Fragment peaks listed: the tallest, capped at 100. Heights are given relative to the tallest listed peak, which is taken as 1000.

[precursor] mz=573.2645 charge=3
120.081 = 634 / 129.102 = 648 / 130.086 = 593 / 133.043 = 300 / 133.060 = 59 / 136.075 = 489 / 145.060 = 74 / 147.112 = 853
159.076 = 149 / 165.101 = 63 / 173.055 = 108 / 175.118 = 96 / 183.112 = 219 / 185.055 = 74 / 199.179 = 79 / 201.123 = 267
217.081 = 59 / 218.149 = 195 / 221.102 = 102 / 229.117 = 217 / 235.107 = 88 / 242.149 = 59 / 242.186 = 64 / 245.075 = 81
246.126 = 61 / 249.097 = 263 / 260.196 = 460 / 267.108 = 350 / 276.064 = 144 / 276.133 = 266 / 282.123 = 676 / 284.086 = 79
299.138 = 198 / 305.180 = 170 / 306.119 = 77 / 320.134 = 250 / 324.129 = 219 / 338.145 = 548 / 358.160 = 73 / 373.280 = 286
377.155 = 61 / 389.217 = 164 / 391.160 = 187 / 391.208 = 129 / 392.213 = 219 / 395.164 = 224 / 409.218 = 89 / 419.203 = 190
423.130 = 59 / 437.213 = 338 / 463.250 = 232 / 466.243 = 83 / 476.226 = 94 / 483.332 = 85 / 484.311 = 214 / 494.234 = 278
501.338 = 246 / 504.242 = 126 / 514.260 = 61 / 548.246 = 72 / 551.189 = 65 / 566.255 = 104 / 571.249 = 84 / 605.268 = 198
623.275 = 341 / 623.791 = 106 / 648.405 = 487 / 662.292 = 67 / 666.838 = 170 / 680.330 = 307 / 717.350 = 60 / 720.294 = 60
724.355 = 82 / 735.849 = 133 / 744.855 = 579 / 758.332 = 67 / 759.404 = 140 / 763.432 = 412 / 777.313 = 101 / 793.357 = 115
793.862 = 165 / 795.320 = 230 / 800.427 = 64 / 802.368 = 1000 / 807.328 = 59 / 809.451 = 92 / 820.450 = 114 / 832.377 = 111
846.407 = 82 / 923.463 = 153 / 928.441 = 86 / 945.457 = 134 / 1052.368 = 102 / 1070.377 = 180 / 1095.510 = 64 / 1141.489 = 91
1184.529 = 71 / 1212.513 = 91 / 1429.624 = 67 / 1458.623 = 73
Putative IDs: {"EHAVEGD(cam)C(cam)DFQLLK": "80%", "EHAVE(cam)GDC(cam)DFQLLK": "10%"}
The doubt is over which residue is modified.
Taxon: Homo sapiens
Peak annotations (best match): 120.081: immonium F, 129.102: y1-H2O, 130.086: y1-NH3, 133.043: immonium C(cam), 147.112: y1, 242.186: y2-H2O, 249.097: b2-H2O, 260.196: y2, 267.108: b2, 320.134: b3-H2O, 338.145: b3, 373.280: y3, 389.217: internal FQL, 391.160: internal DFQ, 409.218: a4, 419.203: b4-H2O, 423.130: internal C(cam)DF, 437.213: b4, 484.311: y4-NH3, 501.338: y4, 504.242: internal DFQL, 548.246: b5-H2O, 551.189: internal C(cam)DFQ, 566.255: b5, 605.268: b6-H2O, 623.275: b6, 648.405: y5, 763.432: y6, 777.313: b7-H2O, 795.320: b7, 923.463: y7, 1052.368: b9-H2O, 1070.377: b9, 1095.510: y8

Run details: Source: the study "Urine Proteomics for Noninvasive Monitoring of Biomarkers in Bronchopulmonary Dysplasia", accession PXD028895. The analysed material came from Homo sapiens. Experimental condition: material: urine; time: within 72 hours of birth; extract: MStern Blotting tryptic digest. The digesting enzyme was trypsin. Peptides were fragmented with HCD and the spectra were recorded on Q Exactive.